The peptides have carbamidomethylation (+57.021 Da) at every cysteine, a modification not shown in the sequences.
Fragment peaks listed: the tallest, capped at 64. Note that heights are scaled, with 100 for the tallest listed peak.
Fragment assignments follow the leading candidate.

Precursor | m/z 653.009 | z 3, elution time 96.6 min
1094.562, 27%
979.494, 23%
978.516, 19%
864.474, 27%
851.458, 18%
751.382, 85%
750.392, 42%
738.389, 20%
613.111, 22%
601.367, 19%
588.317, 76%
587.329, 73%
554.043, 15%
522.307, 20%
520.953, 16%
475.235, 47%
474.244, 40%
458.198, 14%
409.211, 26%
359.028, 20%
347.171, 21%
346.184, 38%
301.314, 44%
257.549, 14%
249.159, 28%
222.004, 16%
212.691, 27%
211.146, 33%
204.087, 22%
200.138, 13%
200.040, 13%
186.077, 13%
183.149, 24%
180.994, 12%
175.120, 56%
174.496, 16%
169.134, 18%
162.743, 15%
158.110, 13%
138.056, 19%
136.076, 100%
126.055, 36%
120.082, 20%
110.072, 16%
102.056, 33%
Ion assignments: 136.076 (imm Y), 751.382 (y6), 588.317 (y5), 175.120 (y1), 475.235 (y4), 211.146 (b2), 102.056 (imm E), 864.474 (y7), 409.211 (int(PPVN(deam))), 183.149 (a2), 347.171 (y3), 522.307 (b5), 978.516 (y8), 458.198 (y4-NH3)
Leading candidate: IPPVN(deam)TNLENLYLQGN(deam)R, 40%; or IPPVNTN(deam)LENLYLQGN(deam)R, 35%; or IPPVNTNLEN(deam)LYLQGN(deam)R, 20%
From protein: Fibromodulin (FMOD, Q06828)
Location: 308-324

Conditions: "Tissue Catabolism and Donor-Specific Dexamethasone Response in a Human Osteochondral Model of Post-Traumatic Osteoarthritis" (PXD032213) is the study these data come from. The specimen is from Homo sapiens. Recorded for this sample: material: articular cartilage; clinical group: normal (Collins grade 0-1); treatment: no treatment; time: 21 days culture; medium: low-glucose phenol red-free DMEM. Digestion enzyme: trypsin. Instrument: Q Exactive HF-X (fragmentation by HCD).